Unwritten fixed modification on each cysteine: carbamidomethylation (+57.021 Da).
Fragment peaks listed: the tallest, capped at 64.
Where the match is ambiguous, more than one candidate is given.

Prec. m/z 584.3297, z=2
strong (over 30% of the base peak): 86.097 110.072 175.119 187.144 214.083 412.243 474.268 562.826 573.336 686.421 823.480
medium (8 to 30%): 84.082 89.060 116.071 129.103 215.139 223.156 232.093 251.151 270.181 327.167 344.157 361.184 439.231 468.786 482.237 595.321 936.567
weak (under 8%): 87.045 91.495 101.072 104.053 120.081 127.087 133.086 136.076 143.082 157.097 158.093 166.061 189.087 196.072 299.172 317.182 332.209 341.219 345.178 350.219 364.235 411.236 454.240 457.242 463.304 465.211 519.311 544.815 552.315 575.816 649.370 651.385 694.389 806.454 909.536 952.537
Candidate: [+43.0058]-STIHLVIGER
Chance of being right: 0.90
Next best: nothing close
Modified residues: carbamylation on the N-terminus; Molecular formula: C50H86N16O16; Theoretical neutral mass: 1166.6408 Da; Share of listed intensity explained: 81%; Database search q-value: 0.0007; Source protein: Plastocyanin-like domain-containing protein (NITINOP_0723, A0A0S4KVS0); Position in protein: 1110-1119
Explained peaks: y7 (823.480) | y6 (686.421) | imm. L/I (86.097) | y7^2 (412.243) | y5 (573.336) | imm. H (110.072) | b2-H2O (214.083) | TI-CO internal (187.144) | y1 (175.119) | y4 (474.268) | b4 (482.237) | IH internal (251.151) | y3 (361.184) | IH-CO internal (223.156) | b2 (232.093) | b5 (595.321) | b3-H2O (327.167) | y8 (936.567) | y8^2 (468.786) | TI internal (215.139) | VIG internal (270.181) | y3-NH3 (344.157) | b3 (345.178) | HLV internal (350.219) | precursor-NH3^2 (575.816) | y1-NH3 (158.093) | b6 (694.389) | y9^2 (519.311) | a3 (317.182) | a4 (454.240) | y4-NH3 (457.242) | y7-NH3 (806.454) | IHLV internal (463.304) | IHL internal (364.235)

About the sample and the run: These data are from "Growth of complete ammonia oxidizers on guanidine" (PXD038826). Material from Candidatus Nitrospira inopinata was analysed. Digestion was done with trypsin. Peptides were fragmented with HCD and the spectra were recorded on Q Exactive HF.